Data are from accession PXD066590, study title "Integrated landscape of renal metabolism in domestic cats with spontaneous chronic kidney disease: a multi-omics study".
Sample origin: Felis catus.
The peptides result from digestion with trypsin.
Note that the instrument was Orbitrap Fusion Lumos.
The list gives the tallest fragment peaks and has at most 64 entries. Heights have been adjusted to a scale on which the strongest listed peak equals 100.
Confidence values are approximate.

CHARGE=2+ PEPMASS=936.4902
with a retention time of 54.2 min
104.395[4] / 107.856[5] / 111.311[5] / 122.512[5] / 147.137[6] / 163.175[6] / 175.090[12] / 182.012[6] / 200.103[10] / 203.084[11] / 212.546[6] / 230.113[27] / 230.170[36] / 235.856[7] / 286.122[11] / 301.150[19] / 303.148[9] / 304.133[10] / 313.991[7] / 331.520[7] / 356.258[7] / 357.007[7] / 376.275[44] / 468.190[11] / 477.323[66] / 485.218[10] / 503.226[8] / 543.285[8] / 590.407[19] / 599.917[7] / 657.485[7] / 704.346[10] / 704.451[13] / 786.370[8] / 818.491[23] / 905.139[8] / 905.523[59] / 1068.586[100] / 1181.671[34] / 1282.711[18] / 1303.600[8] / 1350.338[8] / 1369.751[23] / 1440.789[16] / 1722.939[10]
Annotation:
376.275,y1 +K[TMT6plex]
477.323,y2 +T
590.407,y3 +I
704.451,y4 +N
818.491,y5 +N
905.523,y6 +S
1068.586,y7 +Y
1181.671,y8 +L
1282.711,y9 +T
1369.751,y10 +S
1440.789,y11 +A
203.084,b2 +MA
304.133,b3 +T
503.226,b5 +QA
286.122,b3-H2O
485.218,b5-H2O
175.090,a2
200.103,QA internal
230.113,TQ internal
301.150,ATQ internal
230.170,intact tag
Plausible peptides:
  MATQASTLYSNNITK[TMT6plex] (confidence 0.99)
Modifications: a TMT 6/10/11-plex tag on K15; Elemental formula: C77[13C]4H135N20[15N]O27S; Calculated mass: 1870.9662 Da; Mass error: -0.2 ppm; Cleavages seen: 13 of 14; From protein: proton-translocating NAD(P)(+) transhydrogenase (NNT, A0ABI7ZK95); Protein's organism: Felis catus; Precursor neutral mass: 1870.966 Da